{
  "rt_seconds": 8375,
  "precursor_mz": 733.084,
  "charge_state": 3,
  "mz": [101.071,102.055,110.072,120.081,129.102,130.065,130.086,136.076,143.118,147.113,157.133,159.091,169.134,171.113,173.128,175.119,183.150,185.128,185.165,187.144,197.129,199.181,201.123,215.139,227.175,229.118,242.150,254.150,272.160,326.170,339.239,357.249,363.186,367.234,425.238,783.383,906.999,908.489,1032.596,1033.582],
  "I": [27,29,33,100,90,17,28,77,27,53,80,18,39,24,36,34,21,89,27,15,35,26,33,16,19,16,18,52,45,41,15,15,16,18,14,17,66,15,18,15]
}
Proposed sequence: IASLPVEVQEVSLLDKITDK
Confidence: fairly high
Alternatives: n/a
Modifications: none
Monoisotopic mass: 2196.2253 Da
Matched intensity: 49%
Bonds covered: 6 of 19
Taxon: Homo sapiens
Residues whose order the peaks leave open: I1-A2, P5-V11, S12-I17, T18-D19
Marked peaks: 129.102: y1-H2O+, 185.128: b2+, 157.133: a2+, 906.999: y16++, 147.113: y1+, 254.150: b3-H2O+, 272.160: b3+, 326.170: int(PVE), 102.055: Imm-E, 130.086: y1-NH3+, 101.071: Imm-Q, 367.234: b4-H2O+, 1032.596: y9+, 363.186: y3+, 425.238: int(PVEV)

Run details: Derived from Homo sapiens. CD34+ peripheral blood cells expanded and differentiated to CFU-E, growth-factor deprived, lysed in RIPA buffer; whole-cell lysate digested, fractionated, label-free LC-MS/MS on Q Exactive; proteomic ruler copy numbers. Sample details: strain: primary erythroid progenitor (CFU-E) cells; material: whole cell lysate; clinical group: healthy donor; treatment: unstimulated, growth factor deprived; method: label-free LC-MS/MS, Q Exactive. The protease here was trypsin. The experiment used HCD for fragmentation.